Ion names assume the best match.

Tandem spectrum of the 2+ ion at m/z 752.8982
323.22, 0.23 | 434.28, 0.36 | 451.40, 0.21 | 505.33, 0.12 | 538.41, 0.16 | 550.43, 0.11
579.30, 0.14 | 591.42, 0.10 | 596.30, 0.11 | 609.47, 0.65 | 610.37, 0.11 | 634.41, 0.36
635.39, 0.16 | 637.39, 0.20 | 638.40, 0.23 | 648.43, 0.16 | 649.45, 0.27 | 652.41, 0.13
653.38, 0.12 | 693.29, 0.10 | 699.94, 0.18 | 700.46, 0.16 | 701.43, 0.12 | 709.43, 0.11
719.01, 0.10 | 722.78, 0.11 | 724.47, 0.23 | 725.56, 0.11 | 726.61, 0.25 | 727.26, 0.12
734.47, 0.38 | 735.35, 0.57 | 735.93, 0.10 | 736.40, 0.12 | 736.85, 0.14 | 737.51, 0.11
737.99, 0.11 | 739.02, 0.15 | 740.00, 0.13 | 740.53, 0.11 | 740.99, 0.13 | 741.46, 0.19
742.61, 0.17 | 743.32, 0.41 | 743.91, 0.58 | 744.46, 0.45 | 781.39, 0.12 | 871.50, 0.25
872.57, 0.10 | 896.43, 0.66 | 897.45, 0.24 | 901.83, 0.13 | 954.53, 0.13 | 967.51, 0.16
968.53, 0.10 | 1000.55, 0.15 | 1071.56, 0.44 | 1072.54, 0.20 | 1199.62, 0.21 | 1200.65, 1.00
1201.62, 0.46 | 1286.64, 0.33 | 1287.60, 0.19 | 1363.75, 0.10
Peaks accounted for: 451.40 -> y1 | 538.41 -> y2 | 609.47 -> y3 | 724.47 -> y4 | 871.50 -> y5 | 1000.55 -> y6 | 1071.56 -> y7 | 434.28 -> b1 | 505.33 -> b2 | 634.41 -> b3 | 781.39 -> b4 | 896.43 -> b5 | 967.51 -> b6 | 591.42 -> y3-H2O | 743.91 -> parent-H2O^2 | 610.37 -> y3 isotope | 635.39 -> b3 isotope | 725.56 -> y4 isotope | 872.57 -> y5 isotope | 897.45 -> b5 isotope | 968.53 -> b6 isotope | 1072.54 -> y7 isotope
Best candidate: [iTRAQ8plex]-EAEFDASK[iTRAQ8plex]
Est. probability: 99%
Formula: C52[13C]14H105N15[15N]2O22; Theoretical neutral mass: 1503.8030 Da; Mass error: -14.1 ppm; Protein match: Myosin light chain 3 (Myl3, P16409); Residues: 39-46; Organism: Rattus norvegicus; Order not shown by the fragments: none

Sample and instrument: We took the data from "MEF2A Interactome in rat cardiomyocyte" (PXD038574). The sample originates from Rattus norvegicus. Conditions of this sample: strain: Sprague Dawley; material: primary neonatal cardiomyocytes; treatment: anti-Flag immunoprecipitation; medium: DMEM/F12 with 10% fetal bovine serum; mixed conditions: 3 Flag-MEF2A transfected and 3 non-transfected control IPs. The peptides result from digestion with trypsin. Instrument: Orbitrap Fusion, CID. Fragment tolerance: 0.5 m/z.